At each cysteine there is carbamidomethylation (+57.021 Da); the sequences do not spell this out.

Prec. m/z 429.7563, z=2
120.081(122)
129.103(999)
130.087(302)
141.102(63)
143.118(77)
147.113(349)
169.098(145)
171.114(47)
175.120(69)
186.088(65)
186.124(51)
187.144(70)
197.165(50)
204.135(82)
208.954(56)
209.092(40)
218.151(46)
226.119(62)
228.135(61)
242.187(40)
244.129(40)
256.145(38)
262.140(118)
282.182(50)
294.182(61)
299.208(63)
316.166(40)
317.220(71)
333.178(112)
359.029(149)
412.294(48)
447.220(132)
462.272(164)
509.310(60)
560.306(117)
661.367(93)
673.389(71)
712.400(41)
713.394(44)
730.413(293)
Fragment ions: 147.113 y1 +K, 262.140 y2 +D, 333.178 y3 +A, 447.220 y4 +N, 560.306 y5 +L, 673.389 y6 +I, 730.413 y7 +G, 186.124 b2 +KG, 299.208 b3 +I, 412.294 b4 +L, 712.400 b7 +NAD, 129.103 y1-H2O, 130.087 y1-NH3, 244.129 y2-H2O, 169.098 b2-NH3, 282.182 b3-NH3, 509.310 b5-NH3, 143.118 int(GI-CO), 171.114 int(GI), 186.088 int(NA), 228.135 int(LN)
Candidate: KGILNADK, probability 99%
Chemical formula: C37H67N11O12 | Calculated monoisotopic mass: 857.4971 Da | Explained intensity: 70% | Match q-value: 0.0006 | Precursor neutral mass: 857.498 Da

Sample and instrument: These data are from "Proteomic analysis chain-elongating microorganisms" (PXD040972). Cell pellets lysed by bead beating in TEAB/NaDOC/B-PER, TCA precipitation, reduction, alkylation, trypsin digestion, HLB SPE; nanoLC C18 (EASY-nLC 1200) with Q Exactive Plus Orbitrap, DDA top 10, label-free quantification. Sample details: organism: Clostridium kluyveri-dominated enrichment culture; material: cell pellet; medium: mineral medium. For digestion, trypsin was used. Fragmentation | HCD.